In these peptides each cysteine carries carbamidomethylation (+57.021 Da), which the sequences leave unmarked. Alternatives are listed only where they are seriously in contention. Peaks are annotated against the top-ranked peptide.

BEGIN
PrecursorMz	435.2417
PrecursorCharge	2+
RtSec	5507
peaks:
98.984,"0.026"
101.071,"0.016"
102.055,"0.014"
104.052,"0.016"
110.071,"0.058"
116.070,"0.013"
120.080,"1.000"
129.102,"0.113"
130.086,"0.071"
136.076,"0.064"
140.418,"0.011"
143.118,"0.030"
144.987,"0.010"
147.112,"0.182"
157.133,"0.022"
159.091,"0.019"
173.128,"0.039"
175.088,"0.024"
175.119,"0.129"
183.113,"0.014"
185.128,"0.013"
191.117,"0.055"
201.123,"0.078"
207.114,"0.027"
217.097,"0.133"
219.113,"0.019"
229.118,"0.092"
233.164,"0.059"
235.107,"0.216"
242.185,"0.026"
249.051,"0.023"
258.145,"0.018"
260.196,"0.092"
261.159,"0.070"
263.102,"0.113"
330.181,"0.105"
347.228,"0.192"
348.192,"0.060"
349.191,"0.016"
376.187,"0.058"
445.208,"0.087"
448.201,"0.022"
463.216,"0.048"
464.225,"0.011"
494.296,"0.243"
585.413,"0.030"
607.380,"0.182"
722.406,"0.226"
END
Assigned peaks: y1 +K at 147.11, y2 +L at 260.20, y3 +S at 347.23, y4 +F at 494.30, y5 +I at 607.38, y6 +D at 722.41, b2 +FD at 263.10, b3 +I at 376.19, y1-18 at 129.10, y1-17 at 130.09, y2-18 at 242.19, a2 at 235.11, a3 at 348.19, SL-28 internal at 173.13, SL-18 internal at 183.11, SL internal at 201.12, DI internal at 229.12, IF-28 internal at 233.16, IF internal at 261.16, DIFS internal at 463.22, imm. F at 120.08
Candidate peptides: {"FDIFSLK": "99%"}
Mods: none
Molecular formula: C43H64N8O11
Theoretical neutral mass: 868.4695 Da
Precursor mass error: -0.7 ppm
Explained intensity: 76%
Bond coverage: 6 of 6

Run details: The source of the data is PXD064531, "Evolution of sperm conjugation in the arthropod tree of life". Experimental condition: organism: Cuerna striata; material: spermatostyles (pooled from several males); extract: SDS-PAGE gel slice, in-gel tryptic digest; fraction: gel slice 2. Digestion: trypsin. Tandem mass spectra were obtained on Orbitrap Fusion Lumos.